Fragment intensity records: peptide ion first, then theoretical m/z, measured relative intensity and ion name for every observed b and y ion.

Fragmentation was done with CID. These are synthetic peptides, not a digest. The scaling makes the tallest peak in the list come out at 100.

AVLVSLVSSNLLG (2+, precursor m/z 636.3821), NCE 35
189.12/2 "y2"
284.20/5 "b3"
302.21/1 "y3"
383.27/10 "b4"
416.25/3 "y4"
470.30/5 "b5"
503.28/6 "y5"
583.38/24 "b6"
590.31/98 "y6"
682.45/100 "b7"
689.38/21 "y7"
769.48/12 "b8"
802.47/5 "y8"
856.51/5 "b9"
889.50/19 "y9"
970.56/4 "b10"
988.57/3 "y10"
1083.64/46 "b11"
1101.65/1 "y11"
1196.72/1 "b12"
1200.72/1 "y12"

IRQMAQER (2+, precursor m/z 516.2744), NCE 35
175.12/7 "y1"
252.13/1 "y4(2+)"
270.19/9 "b2"
304.16/2 "y2"
317.65/1 "y5(2+)"
364.70/1 "b6(2+)"
381.68/13 "y6(2+)"
398.25/22 "b3"
429.22/1 "b7(2+)"
432.22/30 "y3"
503.26/30 "y4"
529.29/56 "b4"
600.33/26 "b5"
634.30/9 "y5"
728.39/1 "b6"
762.36/100 "y6"
857.43/2 "b7"
918.46/1 "y7"

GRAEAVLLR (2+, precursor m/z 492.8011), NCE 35
175.12/65 "y1"
214.13/13 "b2"
243.13/2 "b5(2+)"
285.17/5 "b3"
286.20/2 "y5(2+)"
288.20/9 "y2"
349.20/4 "b7(2+)"
386.24/7 "y7(2+)"
401.29/22 "y3"
405.75/2 "b8(2+)"
414.21/26 "b4"
464.29/25 "y8(2+)"
485.25/51 "b5"
500.36/14 "y4"
571.39/63 "y5"
584.32/34 "b6"
697.40/65 "b7"
700.44/28 "y6"
771.47/66 "y7"
810.48/100 "b8"
927.57/1 "y8"

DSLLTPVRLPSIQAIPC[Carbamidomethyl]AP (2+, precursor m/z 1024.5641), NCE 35
429.23/1 "b4"
444.19/49 "y4"
530.28/2 "b5"
557.28/2 "y5"
627.33/2 "b6"
628.31/1 "y6"
661.87/2 "y12(2+)"
711.40/3 "y13(2+)"
726.40/1 "b7"
746.43/3 "b14(2+)"
756.37/5 "y7"
802.97/4 "b15(2+)"
810.45/4 "y15(2+)"
851.50/6 "b16(2+)"
866.99/3 "y16(2+)"
869.45/1 "y8"
882.50/2 "b8"
931.51/3 "b17(2+)"
967.03/66 "b18(2+)"
967.05/66 "y18(2+)"
995.59/19 "b9"
1053.54/8 "y10"
1092.64/1 "b10"
1166.62/2 "y11"
1179.67/1 "b11"
1292.76/9 "b12"
1322.72/3 "y12"
1420.82/5 "b13"
1421.79/2 "y13"
1491.85/3 "b14"
1518.85/4 "y14"
1604.94/100 "b15"
1619.89/2 "y15"
1701.99/2 "b16"
1732.98/1 "y16"

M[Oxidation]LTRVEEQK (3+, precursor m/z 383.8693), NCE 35
138.09/1 "y2(2+)"
147.11/9 "y1"
202.61/3 "y3(2+)"
259.64/5 "b4(2+)"
261.13/10 "b2"
267.13/2 "y4(2+)"
275.17/18 "y2"
309.18/5 "b5(2+)"
316.67/5 "y5(2+)"
373.70/19 "b6(2+)"
394.72/13 "y6(2+)"
404.21/9 "y3"
438.22/24 "b7(2+)"
445.24/100 "y7(2+)"
501.78/35 "y8(2+)"
502.25/35 "b8(2+)"
518.28/4 "b4"
533.26/7 "y4"
617.34/1 "b5"
632.33/3 "y5"
746.39/2 "b6"
875.43/1 "b7"

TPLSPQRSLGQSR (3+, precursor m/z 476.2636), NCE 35
175.12/2 "y1"
195.61/1 "y3(2+)"
199.11/8 "b2"
224.12/1 "y4(2+)"
262.15/1 "y2"
280.66/1 "y5(2+)"
312.19/8 "b3"
324.18/1 "y6(2+)"
390.21/2 "y3"
390.72/2 "b7(2+)"
399.22/10 "b4"
402.23/2 "y7(2+)"
434.24/3 "b8(2+)"
447.23/11 "y4"
490.78/2 "b9(2+)"
496.28/1 "b5"
514.78/73 "y9(2+)"
519.29/1 "b10(2+)"
558.30/82 "y10(2+)"
560.32/1 "y5"
583.32/2 "b11(2+)"
614.84/100 "y11(2+)"
624.34/1 "b6"
626.84/1 "b12(2+)"
647.35/2 "y6"
663.37/18 "y12(2+)"
780.44/1 "b7"
803.45/1 "y7"
867.47/1 "b8"
980.55/1 "b9"

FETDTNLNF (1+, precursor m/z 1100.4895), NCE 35
378.17/1 "b3"
393.21/2 "y3"
493.19/5 "b4"
507.26/6 "y4"
594.24/9 "b5"
608.30/10 "y5"
708.28/19 "b6"
723.33/3 "y6"
821.37/100 "b7"
824.38/18 "y7"
935.41/65 "b8"
953.42/4 "y8"

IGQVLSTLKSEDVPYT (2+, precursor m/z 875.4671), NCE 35
283.13/1 "y2"
299.17/1 "b3"
380.18/34 "y3"
398.24/1 "b4"
469.73/1 "y8(2+)"
479.25/2 "y4"
511.32/2 "b5"
514.31/1 "b10(2+)"
526.27/1 "y9(2+)"
576.79/1 "y10(2+)"
578.83/1 "b11(2+)"
594.28/1 "y5"
598.36/1 "b6"
620.31/1 "y11(2+)"
636.35/1 "b12(2+)"
676.85/1 "y12(2+)"
685.88/1 "b13(2+)"
699.40/1 "b7"
723.32/1 "y6"
726.39/1 "y13(2+)"
734.41/4 "b14(2+)"
790.41/1 "y14(2+)"
810.35/2 "y7"
812.49/5 "b8"
815.94/10 "b15(2+)"
938.45/6 "y8"
940.58/3 "b9"
1027.61/1 "b10"
1051.53/2 "y9"
1152.58/2 "y10"
1156.66/3 "b11"
1239.61/5 "y11"
1271.68/4 "b12"
1352.69/4 "y12"
1370.75/100 "b13"
1451.76/1 "y13"
1630.87/1 "b15"

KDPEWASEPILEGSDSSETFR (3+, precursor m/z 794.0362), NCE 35
244.13/1 "b2"
320.16/1 "y5(2+)"
322.19/7 "y2"
341.18/2 "b3"
363.67/1 "y6(2+)"
364.17/1 "b6(2+)"
421.19/1 "y7(2+)"
423.24/19 "y3"
470.22/9 "b4"
472.21/3 "b8(2+)"
493.21/2 "y9(2+)"
520.74/7 "b9(2+)"
552.28/21 "y4"
557.74/12 "y10(2+)"
577.28/8 "b10(2+)"
614.28/49 "y11(2+)"
633.82/32 "b11(2+)"
639.31/34 "y5"
656.30/23 "b5"
670.82/8 "y12(2+)"
698.34/100 "b12(2+)"
719.35/46 "y13(2+)"
726.34/59 "y6"
726.85/59 "b13(2+)"
727.34/55 "b6"
770.37/48 "b14(2+)"
783.87/9 "y14(2+)"
814.37/11 "b7"
827.88/32 "b15(2+)"
841.37/34 "y7"
862.90/18 "y16(2+)"
871.40/38 "b16(2+)"
914.92/23 "b17(2+)"
928.40/36 "y8"
943.42/37 "b8"
955.94/12 "y17(2+)"
979.44/28 "b18(2+)"
985.42/87 "y9"
1020.46/5 "y18(2+)"
1029.96/22 "b19(2+)"
1040.47/2 "b9"
1068.99/4 "y19(2+)"
1103.49/21 "b20(2+)"
1114.46/39 "y10"
1126.50/3 "y20(2+)"
1153.55/33 "b10"
1227.55/12 "y11"
1266.64/15 "b11"
1340.63/2 "y12"
1395.68/5 "b12"
1437.69/1 "y13"
1452.70/1 "b13"
1654.76/1 "b15"

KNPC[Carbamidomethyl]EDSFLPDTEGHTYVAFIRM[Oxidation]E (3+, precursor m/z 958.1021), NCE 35
282.64/1 "y4(2+)"
295.10/1 "y2"
315.14/1 "b5(2+)"
340.20/1 "b3"
356.18/1 "y5(2+)"
416.17/1 "b7(2+)"
441.23/1 "y7(2+)"
451.20/7 "y3"
489.70/1 "b8(2+)"
500.23/3 "b4"
546.24/2 "b9(2+)"
564.28/7 "y4"
573.29/2 "y9(2+)"
629.27/5 "b5"
641.82/6 "y10(2+)"
652.28/1 "b11(2+)"
670.33/6 "y11(2+)"
702.81/3 "b12(2+)"
711.35/15 "y5"
734.85/5 "y12(2+)"
744.30/14 "b6"
782.39/25 "y6"
785.37/23 "y13(2+)"
831.33/7 "b7"
842.89/8 "y14(2+)"
864.37/8 "b15(2+)"
881.45/18 "y7"
891.41/61 "y15(2+)"
947.95/9 "y16(2+)"
978.40/6 "b8"
996.43/10 "b17(2+)"
1021.49/10 "y17(2+)"
1044.52/25 "y8"
1045.96/22 "b18(2+)"
1065.00/12 "y18(2+)"
1081.48/21 "b19(2+)"
1091.48/32 "b9"
1122.52/15 "y19(2+)"
1145.57/28 "y9"
1155.01/5 "b20(2+)"
1187.04/4 "y20(2+)"
1188.54/3 "b10"
1211.55/12 "b21(2+)"
1267.05/4 "y21(2+)"
1282.62/3 "y10"
1289.61/10 "b22(2+)"
1303.56/12 "b11"
1315.58/100 "y22(2+)"
1339.65/6 "y11"
1404.61/2 "b12"
1468.69/2 "y12"
1533.65/6 "b13"
1569.74/4 "y13"
1590.67/3 "b14"
1684.76/1 "y14"
1727.73/1 "b15"
1781.82/5 "y15"
1828.78/1 "b16"
1894.90/1 "y16"

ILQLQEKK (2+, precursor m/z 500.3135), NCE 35
147.11/5 "y1"
227.18/24 "b2"
275.21/37 "y2"
355.23/22 "b3"
387.23/30 "y6(2+)"
404.25/7 "y3"
443.77/59 "y7(2+)"
468.32/6 "b4"
532.31/16 "y4"
596.38/7 "b5"
645.39/53 "y5"
725.42/36 "b6"
773.45/100 "y6"
853.51/7 "b7"
886.54/11 "y7"

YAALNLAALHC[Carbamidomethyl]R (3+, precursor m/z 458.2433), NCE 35
168.08/1 "y2(2+)"
175.12/1 "y1"
235.11/12 "b2"
293.15/1 "y4(2+)"
306.14/3 "b3"
328.67/1 "y5(2+)"
335.15/1 "y2"
364.19/1 "y6(2+)"
419.23/1 "b4"
420.73/2 "y7(2+)"
472.21/2 "y3"
477.75/7 "y8(2+)"
519.79/1 "b10(2+)"
533.27/1 "b5"
534.29/13 "y9(2+)"
569.81/100 "y10(2+)"
585.29/2 "y4"
599.81/1 "b11(2+)"
605.33/11 "y11(2+)"
646.36/1 "b6"
656.33/1 "y5"
717.39/1 "b7"
727.37/1 "y6"
788.43/1 "b8"
840.45/1 "y7"
954.49/1 "y8"